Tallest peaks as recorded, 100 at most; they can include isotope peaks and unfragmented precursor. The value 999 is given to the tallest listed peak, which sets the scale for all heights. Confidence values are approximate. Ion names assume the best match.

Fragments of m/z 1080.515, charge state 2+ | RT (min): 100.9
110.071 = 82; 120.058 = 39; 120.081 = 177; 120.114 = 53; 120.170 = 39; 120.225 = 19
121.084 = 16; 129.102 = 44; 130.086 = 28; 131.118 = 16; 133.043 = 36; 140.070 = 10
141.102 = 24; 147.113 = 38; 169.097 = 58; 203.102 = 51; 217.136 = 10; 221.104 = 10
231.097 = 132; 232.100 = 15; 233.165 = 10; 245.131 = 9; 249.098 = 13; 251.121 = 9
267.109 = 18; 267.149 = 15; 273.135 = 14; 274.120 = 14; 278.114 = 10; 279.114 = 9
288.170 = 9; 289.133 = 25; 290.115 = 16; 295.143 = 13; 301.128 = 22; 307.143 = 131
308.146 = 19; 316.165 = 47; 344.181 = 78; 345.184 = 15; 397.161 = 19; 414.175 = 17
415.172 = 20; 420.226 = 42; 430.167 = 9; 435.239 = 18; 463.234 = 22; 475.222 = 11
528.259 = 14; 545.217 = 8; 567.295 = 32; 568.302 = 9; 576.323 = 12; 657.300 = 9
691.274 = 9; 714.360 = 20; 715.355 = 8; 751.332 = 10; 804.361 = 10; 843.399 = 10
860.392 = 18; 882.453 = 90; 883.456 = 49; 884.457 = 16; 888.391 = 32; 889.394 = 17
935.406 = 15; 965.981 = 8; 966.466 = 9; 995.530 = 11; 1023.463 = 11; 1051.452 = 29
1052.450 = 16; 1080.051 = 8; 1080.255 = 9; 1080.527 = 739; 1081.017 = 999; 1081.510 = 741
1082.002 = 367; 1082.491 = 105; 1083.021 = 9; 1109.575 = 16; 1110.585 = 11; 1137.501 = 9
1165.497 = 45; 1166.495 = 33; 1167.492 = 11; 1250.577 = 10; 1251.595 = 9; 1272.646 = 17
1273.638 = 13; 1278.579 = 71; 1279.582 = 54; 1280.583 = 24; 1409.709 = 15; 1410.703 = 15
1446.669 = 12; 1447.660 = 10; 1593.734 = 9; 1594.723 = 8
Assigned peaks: 147.113 is y1+ +K, 307.143 is y2+ +C[Carbamidomethyl], 420.226 is y3+ +L, 567.295 is y4+ +F, 714.360 is y5+ +F, 882.453 is y7+ +PA, 995.530 is y8+ +I, 1109.575 is y9+ +N, 1272.646 is y10+ +Y, 1409.709 is y11+ +H, 231.097 is b2+ +TE, 344.181 is b3+ +L, 475.222 is b4+ +M, 751.332 is b6+ +FE, 888.391 is b7+ +H, 1051.452 is b8+ +Y, 1165.497 is b9+ +N, 1278.579 is b10+ +I, 1446.669 is b12+ +PA, 1593.734 is b13+ +F, 129.102 is y1-H2O+, 130.086 is y1-NH3+, 289.133 is y2-H2O+, 290.115 is y2-NH3+, 203.102 is a2+, 860.392 is a7+, 1023.463 is a8+, 1137.501 is a9+, 1250.577 is a10+, 141.102 is int. PA-CO, 169.097 is int. PA, 217.136 is int. LM-CO, 245.131 is int. LM, 249.098 is int. EH-H2O, 251.121 is int. MF-CO, 267.109 is int. EH, 267.149 is int. FF-CO, 273.135 is int. HY-CO, 274.120 is int. LC[Carbamidomethyl], 278.114 is int. YN, 279.114 is int. MF, 295.143 is int. FF, 301.128 is int. HY, 316.165 is int. PAF, 414.175 is int. FEH, 415.172 is int. HYN, 463.234 is int. PAFF, 528.259 is int. HYNI, 545.217 is int. MFEH, 110.071 is H immonium, 120.081 is F immonium, 133.043 is C(cam) immonium, 232.100 is b2+ M+1, 308.146 is y2+ M+1, 345.184 is b3+ M+1, 568.302 is y4+ M+1, 883.456 is y7+ M+1, 884.457 is y7+ M+2, 889.394 is b7+ M+1, 1052.450 is b8+ M+1, 1110.585 is y9+ M+1, 1166.495 is b9+ M+1, 1167.492 is b9+ M+2, 1273.638 is y10+ M+1, 1279.582 is b10+ M+1, 1280.583 is b10+ M+2, 1410.703 is y11+ M+1, 1447.660 is b12+ M+1
Candidate: TELMFEHYNIPAFFLC[Carbamidomethyl]K
Est. probability: 0.99
PTMs: carbamidomethylation on C16; Share of listed intensity explained: 38%; Protein's organism: Homo sapiens; Measured neutral mass: 2159.015 Da; Termini: one end was not made by the enzyme

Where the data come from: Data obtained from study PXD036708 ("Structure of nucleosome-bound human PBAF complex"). Origin (species): Homo sapiens. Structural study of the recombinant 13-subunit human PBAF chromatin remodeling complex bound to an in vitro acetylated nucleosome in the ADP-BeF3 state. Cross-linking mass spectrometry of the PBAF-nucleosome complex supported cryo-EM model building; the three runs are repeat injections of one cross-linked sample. Recorded for this sample: strain: Expi293F; material: purified recombinant PBAF complex bound to acetylated nucleosome; treatment: DSS cross-linking with ADP-BeF3. The protease used was trypsin. Acquisition details: instrument Q Exactive, fragmentation HCD.